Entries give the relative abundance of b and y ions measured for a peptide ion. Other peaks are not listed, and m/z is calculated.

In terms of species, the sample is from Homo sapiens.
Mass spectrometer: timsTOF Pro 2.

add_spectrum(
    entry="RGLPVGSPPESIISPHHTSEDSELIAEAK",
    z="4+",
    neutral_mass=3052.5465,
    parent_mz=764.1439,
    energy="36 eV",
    masses=[327.214, 418.230, 488.253, 523.335, 539.288, 580.357, 644.398, 667.389, 764.441, 773.440, 860.472, 861.494, 932.458, 989.000, 1032.516, 1077.569, 1097.037, 1104.542, 1145.563, 1191.574, 1292.622],
    heights=[322, 79, 197, 448, 173, 197, 165, 999, 307, 79, 189, 181, 87, 354, 417, 464, 669, 370, 700, 401, 205],
    annotation=["b3", "y4", "y9 2+", "b5", "b11 2+", "b6", "y6", "b7", "b8", "y7", "y8", "b9", "y17 2+", "y18 2+", "y19 2+", "b11", "y20 2+", "y10", "y21 2+", "y11", "y12"]
)

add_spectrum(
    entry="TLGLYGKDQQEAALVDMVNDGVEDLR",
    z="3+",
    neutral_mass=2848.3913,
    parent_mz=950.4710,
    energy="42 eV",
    masses=[272.160, 288.203, 316.174, 385.245, 403.230, 459.220, 508.754, 532.273, 548.308, 552.788, 617.309, 631.341, 652.828, 688.346, 688.362, 744.888, 794.422, 803.389, 848.451, 851.936, 917.432, 917.456, 976.510, 1016.501, 1104.568, 1147.541, 1151.553, 1233.611, 1262.568, 1304.648, 1318.137, 1361.637, 1375.685, 1474.721, 1488.769, 1616.795],
    heights=[749, 370, 92, 407, 527, 879, 204, 990, 370, 472, 102, 185, 426, 490, 888, 268, 231, 518, 509, 740, 435, 194, 92, 453, 222, 435, 379, 194, 999, 537, 601, 426, 102, 444, 92, 342],
    annotation=["b3", "y2", "y5 2+", "b4", "y3", "y8 2+", "y9 2+", "y4", "b5", "b10 2+", "b11 2+", "y5", "b12 2+", "b13 2+", "y6", "b14 2+", "b15 2+", "y7", "b8", "b16 2+", "y8", "b17 2+", "b9", "y9", "b10", "y10", "y21 2+", "b11", "y11", "b12", "y24 2+", "y12", "b13", "y13", "b14", "y15"]
)

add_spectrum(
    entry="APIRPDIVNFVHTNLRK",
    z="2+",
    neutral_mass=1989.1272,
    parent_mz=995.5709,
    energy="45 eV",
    masses=[438.282, 530.341, 535.335, 631.389, 650.362, 1340.780],
    heights=[999, 707, 184, 415, 522, 200],
    annotation=["b4", "y4", "b5", "y5", "b6", "y11"]
)